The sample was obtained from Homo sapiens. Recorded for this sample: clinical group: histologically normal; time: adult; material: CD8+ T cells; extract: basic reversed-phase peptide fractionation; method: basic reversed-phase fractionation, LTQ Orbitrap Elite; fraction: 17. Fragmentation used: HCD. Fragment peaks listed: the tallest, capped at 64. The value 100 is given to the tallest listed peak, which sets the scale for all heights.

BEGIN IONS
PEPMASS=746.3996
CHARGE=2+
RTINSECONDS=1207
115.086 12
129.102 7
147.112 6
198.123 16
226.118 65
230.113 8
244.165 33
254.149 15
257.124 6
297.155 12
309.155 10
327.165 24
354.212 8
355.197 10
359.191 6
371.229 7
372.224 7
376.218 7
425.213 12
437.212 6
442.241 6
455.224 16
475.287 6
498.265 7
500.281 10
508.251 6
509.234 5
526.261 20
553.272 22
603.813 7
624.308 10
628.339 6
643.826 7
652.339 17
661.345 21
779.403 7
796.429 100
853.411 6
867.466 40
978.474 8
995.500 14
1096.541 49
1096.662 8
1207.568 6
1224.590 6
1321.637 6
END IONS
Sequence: VAPQTQAPAQQQPK - very high
Modified residues: none | Theoretical neutral mass: 1490.7841 Da | Backbone bonds with an ion: 9 of 13 | From protein: Negative elongation factor A (NELFA, Q9H3P2)
Explained peaks:
  129.102 y1-18
  147.112 y1
  244.165 y2
  297.155 internal APQ
  309.155 internal PQT-18
  327.165 internal PQT
  354.212 y3-18
  355.197 y3-17
  372.224 y3
  425.213 internal PAQQ
  455.224 internal PQTQ
  498.265 y9(2+)
  500.281 y4
  526.261 internal PQTQA
  553.272 internal PAQQQ
  603.813 y11-18(2+)
  628.339 y5
  652.339 y12-18(2+)
  661.345 y12(2+)
  779.403 y7-17
  796.429 y7
  867.466 y8